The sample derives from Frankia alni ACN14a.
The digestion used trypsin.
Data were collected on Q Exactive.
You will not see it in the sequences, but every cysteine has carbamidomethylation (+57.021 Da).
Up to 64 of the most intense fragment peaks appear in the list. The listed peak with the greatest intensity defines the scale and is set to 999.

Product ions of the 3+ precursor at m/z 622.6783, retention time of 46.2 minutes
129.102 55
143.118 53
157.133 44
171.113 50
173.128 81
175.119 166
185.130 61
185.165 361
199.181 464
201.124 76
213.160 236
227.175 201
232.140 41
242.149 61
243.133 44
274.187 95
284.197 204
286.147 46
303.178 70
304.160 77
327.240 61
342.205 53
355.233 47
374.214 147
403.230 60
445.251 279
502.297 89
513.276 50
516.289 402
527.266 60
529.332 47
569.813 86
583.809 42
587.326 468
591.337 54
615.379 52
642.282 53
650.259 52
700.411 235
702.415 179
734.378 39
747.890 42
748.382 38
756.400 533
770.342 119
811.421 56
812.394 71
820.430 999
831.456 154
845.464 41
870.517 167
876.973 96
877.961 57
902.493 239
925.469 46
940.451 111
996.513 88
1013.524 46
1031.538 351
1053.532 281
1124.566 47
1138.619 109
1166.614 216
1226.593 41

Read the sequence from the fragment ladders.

The precursor's neutral mass is 1865.013 Da, given m/z 622.6783 and charge 3+.

y-ion ladder, read starting at the C-terminus, from H2O plus a proton (19.018):
y1 175.119: +156.101 = R
y2 232.140: +57.021 = G
y3 303.178: +71.038 = A
y4 374.214: +71.036 = A
y5 445.251: +71.037 = A
y6 516.289: +71.038 = A
y7 587.326: +71.037 = A
y8 700.411: +113.085 = L/I
y10 870.517: +170.106 = a gap consistent with A + V, or G + L/I
Taking the last y ion from MH+ leaves 995.50 = a gap (residues unknown)

The b ladder begins at 1.007 (a proton) and is read from the N-terminus:
b2 227.175: +226.168 = a gap consistent with L/I + L/I
b3 284.197: +57.022 = G
b4 355.233: +71.036 = A
b(n) 996.513: +641.280 = a gap (residues unknown)
b(n) 1053.532: +57.019 = G
b(n) 1166.614: +113.082 = L/I

So far the sequence reads {226.168}GA{641.280}GLLAAAAAGR, with masses in place of the unread parts. Leu and Ile weigh the same, so both are written L.

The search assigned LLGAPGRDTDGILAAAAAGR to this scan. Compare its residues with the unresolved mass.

- LL: calculated 226.168, observed 226.168
- PGRDTD: calculated 641.277, observed 641.280
Calculated mass 1865.012 Da; observed 1865.013 Da.

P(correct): 0.99
Peak labels: 143.118 -> int LG-CO; 157.133 -> int LA-CO; 171.113 -> int LG; 175.119 -> y1; 185.130 -> int LA; 199.181 -> a2; 227.175 -> b2; 232.140 -> y2; 242.149 -> int LGA; 284.197 -> b3; 286.147 -> y3-NH3; 303.178 -> y3; 327.240 -> a4; 355.233 -> b4; 374.214 -> y4; 445.251 -> y5; 516.289 -> y6; 527.266 -> b11++; 583.809 -> b12++; 587.326 -> y7; 642.282 -> int PGRDTD; 700.411 -> y8; 747.890 -> y16-NH3++; 756.400 -> y16++; 811.421 -> y18-H2O++; 820.430 -> y18++; 870.517 -> y10; 876.973 -> y19++; 996.513 -> b10; 1053.532 -> b11; 1138.619 -> a12; 1166.614 -> b12
Probably mixed in: VLEAESLVEVR/2 at m/z 622.35, with 213.160 -> b2; 274.187 -> y2; 342.205 -> b3; 403.230 -> y3; 502.297 -> y4; 615.379 -> y5; 702.415 -> y6; 831.456 -> y7; 902.493 -> y8; 1031.538 -> y9